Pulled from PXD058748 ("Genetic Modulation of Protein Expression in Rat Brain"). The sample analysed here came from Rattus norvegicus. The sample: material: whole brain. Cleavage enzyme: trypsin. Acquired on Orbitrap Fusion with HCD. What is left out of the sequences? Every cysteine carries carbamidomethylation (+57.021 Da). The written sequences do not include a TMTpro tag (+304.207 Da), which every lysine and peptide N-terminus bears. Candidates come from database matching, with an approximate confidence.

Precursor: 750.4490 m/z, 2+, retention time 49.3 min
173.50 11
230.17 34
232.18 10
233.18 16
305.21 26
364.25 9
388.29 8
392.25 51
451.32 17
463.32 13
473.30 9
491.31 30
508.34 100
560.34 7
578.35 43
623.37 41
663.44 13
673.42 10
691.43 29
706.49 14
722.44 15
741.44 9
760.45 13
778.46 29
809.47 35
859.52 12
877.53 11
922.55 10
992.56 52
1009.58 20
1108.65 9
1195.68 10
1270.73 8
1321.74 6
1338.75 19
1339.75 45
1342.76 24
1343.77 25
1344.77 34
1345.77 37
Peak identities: 451.32: y1; 508.34: y2; 623.37: y3; 722.44: y4; 809.47: y5; 922.55: y6; 1009.58: y7; 1108.65: y8; 392.25: b1; 491.31: b2; 578.35: b3; 691.43: b4; 778.46: b5; 877.53: b6; 992.56: b7; 473.30: b2-H2O; 560.34: b3-H2O; 673.42: b4-H2O; 760.45: b5-H2O; 859.52: b6-H2O; 364.25: a1; 463.32: a2; 663.44: a4; 741.44: parent-H2O²⁺; 305.21: tag ion
Sequences that fit:
- SVSLSVDGK: 0.99
Molecular formula: C53[13C]14H116N12[15N]4O21; Protein: DIRAS family GTPase 1 (Diras1, D4A304); Organism: Rattus norvegicus; Precursor neutral mass: 1498.883 Da